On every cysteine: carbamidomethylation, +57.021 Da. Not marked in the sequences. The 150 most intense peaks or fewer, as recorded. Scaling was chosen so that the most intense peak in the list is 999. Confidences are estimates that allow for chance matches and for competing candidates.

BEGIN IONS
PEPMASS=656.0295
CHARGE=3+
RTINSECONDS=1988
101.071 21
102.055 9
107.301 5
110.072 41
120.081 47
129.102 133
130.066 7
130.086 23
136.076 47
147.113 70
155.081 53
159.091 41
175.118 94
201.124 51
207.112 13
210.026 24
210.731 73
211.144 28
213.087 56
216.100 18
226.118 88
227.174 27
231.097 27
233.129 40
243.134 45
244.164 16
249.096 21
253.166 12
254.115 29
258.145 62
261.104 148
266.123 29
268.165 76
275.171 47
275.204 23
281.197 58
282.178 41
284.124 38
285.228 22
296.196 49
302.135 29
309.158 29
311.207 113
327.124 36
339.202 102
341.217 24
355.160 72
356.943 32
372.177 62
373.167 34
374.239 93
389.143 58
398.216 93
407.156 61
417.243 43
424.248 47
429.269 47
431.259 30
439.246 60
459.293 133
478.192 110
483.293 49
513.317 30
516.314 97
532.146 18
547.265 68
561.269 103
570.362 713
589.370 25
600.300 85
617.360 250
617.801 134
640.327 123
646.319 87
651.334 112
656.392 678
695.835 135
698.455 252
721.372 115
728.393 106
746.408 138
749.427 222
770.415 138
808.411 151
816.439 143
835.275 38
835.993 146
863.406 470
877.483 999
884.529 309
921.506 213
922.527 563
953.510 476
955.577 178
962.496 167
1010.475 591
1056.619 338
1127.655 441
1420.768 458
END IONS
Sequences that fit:
1. APGLATEAQATAWKPVVQK, probability 99%
Mods: none; Precursor mass error: -0.9 ppm; Bonds covered: 13 of 18; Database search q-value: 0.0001; Protein match: NADH:flavin oxidoreductase/NADH oxidase N-terminal domain-containing protein (CHLRE_17g727300v5, A8J6R7); Position in protein: 77-95; Species: Chlamydomonas reinhardtii; Observed mass: 1965.067 Da; Residues whose order the peaks leave open: A1-G3, A5-T6, A8-Q9, P15-V16
Fragment matches: 147.113 = y1; 275.171 = y2; 374.239 = y3; 570.362 = y5; 698.455 = y6; 884.529 = y7; 955.577 = y8; 1056.619 = y9; 1127.655 = y10; 728.393 = y13²⁺; 226.118 = b3; 339.202 = b4; 640.327 = b7; 129.102 = y1-H2O; 130.086 = y1-NH3; 258.145 = y2-NH3; 341.217 = y6-NH3²⁺; 770.415 = y14-NH3²⁺; 311.207 = a4; 268.165 = internal PGL; 284.124 = internal ATE-H2O; 296.196 = internal PVV; 302.135 = internal ATE; 101.071 = Imm-Q; 102.055 = Imm-E; 159.091 = Imm-W

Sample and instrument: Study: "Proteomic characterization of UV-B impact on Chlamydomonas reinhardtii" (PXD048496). The material is from Chlamydomonas reinhardtii. Cells disrupted with glass beads; membrane-enriched pellet solubilized in SDS/Laemmli, stacked in NuPAGE gel, in-gel trypsin digestion; nanoLC-MS/MS on a C18 column with 120-min gradient, Q Exactive HF, label-free. Conditions of this sample: material: cells, membrane-enriched pellet; treatment: UV-B; time: 16 h; medium: High Salt Medium. Digestion: trypsin. Acquisition instrument: Q Exactive HF.